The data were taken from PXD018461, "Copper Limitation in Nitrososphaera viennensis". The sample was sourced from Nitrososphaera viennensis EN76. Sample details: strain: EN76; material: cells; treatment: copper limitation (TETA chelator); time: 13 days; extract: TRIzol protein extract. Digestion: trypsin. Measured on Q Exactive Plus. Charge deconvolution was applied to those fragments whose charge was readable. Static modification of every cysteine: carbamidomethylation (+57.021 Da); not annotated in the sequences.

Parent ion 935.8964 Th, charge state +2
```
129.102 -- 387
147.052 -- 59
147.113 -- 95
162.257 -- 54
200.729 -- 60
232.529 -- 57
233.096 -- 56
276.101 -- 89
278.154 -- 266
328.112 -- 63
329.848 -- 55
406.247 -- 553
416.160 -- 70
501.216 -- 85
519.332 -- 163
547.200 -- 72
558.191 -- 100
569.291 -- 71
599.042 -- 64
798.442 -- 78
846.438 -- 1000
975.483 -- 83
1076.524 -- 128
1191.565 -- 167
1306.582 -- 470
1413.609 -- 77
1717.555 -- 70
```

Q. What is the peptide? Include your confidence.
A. AGM[Oxidation]TGMDDTEPDDIKMK
Estimated probability: 98%

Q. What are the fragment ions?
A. 129.102 is y1-H2O | 147.113 is y1 | 276.101 is b3 | 278.154 is y2 | 328.112 is int PDD | 406.247 is y3 | 416.160 is b5-H2O | 501.216 is b6-CH4SO | 519.332 is y4 | 547.200 is b6-H2O | 569.291 is int PDDIK | 846.438 is y7 | 975.483 is y8 | 1076.524 is y9 | 1191.565 is y10 | 1306.582 is y11

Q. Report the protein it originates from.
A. Uncharacterized protein (NVIE_027300, A0A060HVE3), residues 49 to 65.

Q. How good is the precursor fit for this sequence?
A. m/z (calc) = 935.8970; error = -0.6 ppm.